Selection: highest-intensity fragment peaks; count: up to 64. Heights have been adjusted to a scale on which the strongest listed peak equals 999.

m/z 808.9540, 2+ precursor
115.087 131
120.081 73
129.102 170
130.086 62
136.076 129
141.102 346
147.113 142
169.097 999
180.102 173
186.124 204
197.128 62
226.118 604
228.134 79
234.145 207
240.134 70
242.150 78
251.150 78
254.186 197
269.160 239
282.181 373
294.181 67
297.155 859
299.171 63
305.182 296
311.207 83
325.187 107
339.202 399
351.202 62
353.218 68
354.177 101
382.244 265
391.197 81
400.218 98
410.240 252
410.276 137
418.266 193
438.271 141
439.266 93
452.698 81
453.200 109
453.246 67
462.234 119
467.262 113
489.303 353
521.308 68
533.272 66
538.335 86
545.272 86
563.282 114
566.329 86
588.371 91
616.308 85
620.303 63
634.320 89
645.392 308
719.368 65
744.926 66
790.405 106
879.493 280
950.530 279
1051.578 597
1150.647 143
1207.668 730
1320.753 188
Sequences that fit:
* GAPAIGVTAAYGVAIASK (prob. 99%)
PTMs: none
Molecular formula: C73H121N19O22
Monoisotopic mass: 1615.8934 Da
Error: +0.1 ppm
Intensity explained: 77%
From protein: Methylthioribose-1-phosphate isomerase (mtnA, A3DD27)
Species: Acetivibrio thermocellus
Labelled peaks: y(1)-H2O at 129.102; y(1)-NH3 at 130.086; Imm-Y at 136.076; int AP-CO at 141.102; y(1) at 147.113; int AP at 169.097; b(3) at 226.118; int GVA at 228.134; y(2) at 234.145; int APA at 240.134; int AIG at 242.150; a(4) at 269.160; int PAI at 282.181; b(4) at 297.155; y(3) at 305.182; int PAIG at 339.202; int APAI at 353.218; a(5) at 382.244; int AYGV at 391.197; b(5) at 410.240; y(4) at 418.266; int PAIGV at 438.271; a(6) at 439.266; b(6) at 467.262; y(5) at 489.303; a(7) at 538.335; b(7) at 566.329; y(6) at 588.371; y(7) at 645.392; y(16)++ at 744.926; y(9) at 879.493; y(10) at 950.530; y(11) at 1051.578; y(12) at 1150.647; y(13) at 1207.668; y(14) at 1320.753

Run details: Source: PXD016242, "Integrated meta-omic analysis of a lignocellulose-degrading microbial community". Sample conditions: organism: SEM1b microbial consortium (Ruminiclostridium thermocellum, Coprothermobacter proteolyticus, Methanothermobacter thermautotrophicus and others); material: cells from culture; medium: spruce cellulose medium; time: 13 h. Peptides were produced with trypsin as the protease. Mass spectrometer: Q Exactive. Fragmentation method: HCD.